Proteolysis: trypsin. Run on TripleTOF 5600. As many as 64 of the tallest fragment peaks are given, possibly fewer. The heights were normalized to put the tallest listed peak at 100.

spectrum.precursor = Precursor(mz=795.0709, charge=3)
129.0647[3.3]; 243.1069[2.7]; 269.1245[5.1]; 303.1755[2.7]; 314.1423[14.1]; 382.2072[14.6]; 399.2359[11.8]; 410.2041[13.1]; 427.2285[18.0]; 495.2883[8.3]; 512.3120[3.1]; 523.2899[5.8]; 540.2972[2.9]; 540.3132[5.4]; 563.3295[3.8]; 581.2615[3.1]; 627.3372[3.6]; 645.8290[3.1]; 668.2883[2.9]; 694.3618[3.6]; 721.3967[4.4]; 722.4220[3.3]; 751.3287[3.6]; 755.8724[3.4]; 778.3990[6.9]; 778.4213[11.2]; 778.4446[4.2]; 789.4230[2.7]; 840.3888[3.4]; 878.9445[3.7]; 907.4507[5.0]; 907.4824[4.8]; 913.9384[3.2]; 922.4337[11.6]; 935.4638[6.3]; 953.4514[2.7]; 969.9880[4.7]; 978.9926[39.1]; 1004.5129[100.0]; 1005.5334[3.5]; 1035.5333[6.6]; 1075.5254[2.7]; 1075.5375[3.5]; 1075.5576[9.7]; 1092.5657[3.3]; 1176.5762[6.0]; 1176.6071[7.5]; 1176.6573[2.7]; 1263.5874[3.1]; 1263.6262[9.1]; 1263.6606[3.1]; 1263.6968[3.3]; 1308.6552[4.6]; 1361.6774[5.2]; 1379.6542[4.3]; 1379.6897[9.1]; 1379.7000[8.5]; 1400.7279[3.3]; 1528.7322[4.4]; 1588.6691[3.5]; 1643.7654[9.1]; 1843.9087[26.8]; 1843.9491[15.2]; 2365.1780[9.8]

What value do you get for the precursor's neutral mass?
From (m/z − 1.00728) × 3 we get 2382.191 Da.

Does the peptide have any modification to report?
No reportable modification.

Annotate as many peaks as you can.
303.1755 y2 +QR, 563.3295 y4 +FL, 721.3967 y6 +GT, 778.4213 y7 +G, 907.4507 y8 +E, 1004.5129 y9 +P, 1075.5576 y10 +A, 1176.6071 y11 +T, 1263.6262 y12 +S, 1400.7279 y13 +H, 1528.7322 y14 +Q, 1643.7654 y15 +D, 878.9445 y16(2+) +L, 1843.9087 y17 +S, 922.4337 y17(2+), 978.9926 y18(2+) +I, 1035.5333 y19(2+) +I, 1092.5657 y20(2+) +N, 129.0647 b2 +AG, 314.1423 b4 +AN, 427.2285 b5 +I, 540.3132 b6 +I, 627.3372 b7 +S, 1308.6552 b13, 1379.6897 b14 +A, 399.2359 y3-17, 755.8724 y14-18(2+), 913.9384 y17-17(2+), 969.9880 y18-18(2+), 410.2041 b5-17, 523.2899 b6-17, 722.4220 b8-18, 645.8290 b13-18(2+), 1361.6774 b14-18, 512.3120 a6, 243.1069 internal GAN

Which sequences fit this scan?
AGANIISLDQHSTAPEGGTFLQR, near certain, 99%

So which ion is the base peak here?
The peak at m/z 1004.5129 is assigned to y9, which represents the last 9 residues (PEGGTFLQR), charge 1+.

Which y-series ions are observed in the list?
y2, y4, y6, y7, y8, y9, y10, y11, y12, y13, y14, y15, y16, y17, y18, y19 and y20.